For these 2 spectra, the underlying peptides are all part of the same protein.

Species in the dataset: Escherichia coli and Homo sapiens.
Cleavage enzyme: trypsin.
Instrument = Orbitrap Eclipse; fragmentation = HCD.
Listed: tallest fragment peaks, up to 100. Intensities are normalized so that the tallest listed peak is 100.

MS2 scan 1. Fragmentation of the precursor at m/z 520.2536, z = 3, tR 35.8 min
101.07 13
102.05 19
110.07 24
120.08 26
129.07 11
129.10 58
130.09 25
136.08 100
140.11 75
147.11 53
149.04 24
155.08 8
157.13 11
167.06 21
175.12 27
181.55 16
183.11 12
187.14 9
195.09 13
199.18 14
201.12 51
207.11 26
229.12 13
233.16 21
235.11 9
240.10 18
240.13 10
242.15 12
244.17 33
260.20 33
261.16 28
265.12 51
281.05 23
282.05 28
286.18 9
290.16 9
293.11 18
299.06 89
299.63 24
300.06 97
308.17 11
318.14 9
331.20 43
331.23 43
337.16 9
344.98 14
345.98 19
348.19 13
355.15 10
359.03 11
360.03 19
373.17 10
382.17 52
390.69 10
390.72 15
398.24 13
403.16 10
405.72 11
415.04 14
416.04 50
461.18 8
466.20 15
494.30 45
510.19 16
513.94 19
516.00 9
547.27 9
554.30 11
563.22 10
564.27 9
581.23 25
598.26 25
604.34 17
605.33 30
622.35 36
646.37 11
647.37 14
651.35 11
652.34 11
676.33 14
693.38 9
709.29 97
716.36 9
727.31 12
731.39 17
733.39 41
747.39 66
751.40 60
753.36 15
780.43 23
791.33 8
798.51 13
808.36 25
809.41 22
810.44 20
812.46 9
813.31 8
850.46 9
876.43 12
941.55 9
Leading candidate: AQHEDQVEQYK[Propionyl]K (very likely)
Interpreted peaks: immonium Q at 101.07 | immonium E at 102.05 | immonium H at 110.07 | y1-H2O at 129.10 | y1-NH3 at 130.09 | immonium Y at 136.08 | y1 at 147.11 | y2 at 331.23 | b3 at 337.16 | b6(2+) at 355.15 | b4 at 466.20 | y3 at 494.30 | int QHED at 510.19 | b5-H2O at 563.22 | b5 at 581.23 | y4-H2O at 604.34 | y4-NH3 at 605.33 | y4 at 622.35 | b6 at 709.29 | y5-H2O at 733.39 | y5 at 751.40 | b7-NH3 at 791.33 | b7 at 808.36 | y6 at 850.46

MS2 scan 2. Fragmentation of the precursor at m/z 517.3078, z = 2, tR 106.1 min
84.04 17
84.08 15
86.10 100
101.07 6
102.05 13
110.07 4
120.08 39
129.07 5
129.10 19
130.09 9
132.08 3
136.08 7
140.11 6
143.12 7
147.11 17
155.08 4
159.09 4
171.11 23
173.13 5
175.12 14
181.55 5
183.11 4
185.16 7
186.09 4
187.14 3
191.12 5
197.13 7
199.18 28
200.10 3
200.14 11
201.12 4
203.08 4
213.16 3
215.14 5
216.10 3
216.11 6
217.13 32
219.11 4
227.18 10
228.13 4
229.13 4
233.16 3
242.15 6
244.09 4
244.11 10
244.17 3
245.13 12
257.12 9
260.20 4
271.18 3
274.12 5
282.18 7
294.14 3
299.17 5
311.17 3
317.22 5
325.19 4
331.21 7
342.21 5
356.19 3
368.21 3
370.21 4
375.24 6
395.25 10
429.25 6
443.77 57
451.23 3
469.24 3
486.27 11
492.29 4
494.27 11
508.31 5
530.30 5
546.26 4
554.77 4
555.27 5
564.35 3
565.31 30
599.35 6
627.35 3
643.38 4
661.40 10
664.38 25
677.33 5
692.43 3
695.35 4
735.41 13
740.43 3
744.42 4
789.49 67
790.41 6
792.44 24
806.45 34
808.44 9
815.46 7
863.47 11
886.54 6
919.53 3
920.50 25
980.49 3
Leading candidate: FPPK[Propionyl]FTLK (very likely)
Interpreted peaks: immonium K-NH3 at 84.08 | immonium L/I at 86.10 | immonium F at 120.08 | y1-H2O at 129.10 | y1-NH3 at 130.09 | y1 at 147.11 | a2 at 217.13 | b2 at 245.13 | y2 at 260.20 | y6(2+) at 395.25 | int PK[Propionyl]F at 429.25 | y7(2+) at 443.77 | y4 at 508.31 | int PK[Propionyl]FT at 530.30 | int PPK[Propionyl]FT at 627.35 | int PK[Propionyl]FTL at 643.38 | y5 at 692.43 | int PPK[Propionyl]FTL at 740.43 | y6 at 789.49 | y7 at 886.54

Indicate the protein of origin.
Prelamin-A/C (LMNA, P02545, Homo sapiens).

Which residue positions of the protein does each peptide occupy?
AQHEDQVEQYKK (250-261), FPPKFTLK (483-490).

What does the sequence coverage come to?
In residues: 20 of 664, or 3%.